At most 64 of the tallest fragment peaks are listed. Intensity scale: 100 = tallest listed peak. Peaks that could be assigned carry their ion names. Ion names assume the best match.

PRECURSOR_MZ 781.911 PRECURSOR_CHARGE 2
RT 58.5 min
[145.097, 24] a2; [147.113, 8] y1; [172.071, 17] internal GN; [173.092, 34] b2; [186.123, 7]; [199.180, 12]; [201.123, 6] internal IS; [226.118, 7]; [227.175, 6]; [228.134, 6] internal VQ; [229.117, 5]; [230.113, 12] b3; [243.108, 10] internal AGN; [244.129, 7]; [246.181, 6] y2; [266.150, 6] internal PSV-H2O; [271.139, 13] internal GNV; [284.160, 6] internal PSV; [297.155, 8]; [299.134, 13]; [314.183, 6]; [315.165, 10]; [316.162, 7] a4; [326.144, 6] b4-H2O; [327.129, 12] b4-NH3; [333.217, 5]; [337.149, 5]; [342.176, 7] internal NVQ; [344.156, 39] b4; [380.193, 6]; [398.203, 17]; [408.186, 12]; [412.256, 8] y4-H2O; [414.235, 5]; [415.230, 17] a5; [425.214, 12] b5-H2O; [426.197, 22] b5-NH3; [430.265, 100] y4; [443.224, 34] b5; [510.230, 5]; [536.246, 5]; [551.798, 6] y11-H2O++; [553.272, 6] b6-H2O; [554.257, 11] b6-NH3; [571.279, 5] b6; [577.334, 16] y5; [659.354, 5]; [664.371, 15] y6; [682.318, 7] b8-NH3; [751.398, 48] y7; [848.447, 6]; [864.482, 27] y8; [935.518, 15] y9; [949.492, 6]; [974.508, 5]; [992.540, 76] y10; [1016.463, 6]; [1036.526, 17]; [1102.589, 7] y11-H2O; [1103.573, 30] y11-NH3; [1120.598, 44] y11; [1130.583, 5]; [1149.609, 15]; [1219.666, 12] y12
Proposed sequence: TAGNVQGAISSFPSVK
P(correct): 0.99
Theoretical neutral mass: 1561.8100 Da; Share of listed intensity explained: 78%; Backbone bonds with an ion: 13 of 15; Protein's organism: Segatella baroniae; Observed mass: 1561.807 Da; Order not shown by the fragments: T1-A2, P13-S14

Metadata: Species sampled: Segatella baroniae B14. The sample: strain: B14; material: cells; medium: M2-B. Protein digestion was performed with trypsin. The fragmentation method was HCD, and the measurements were made on Q Exactive HF.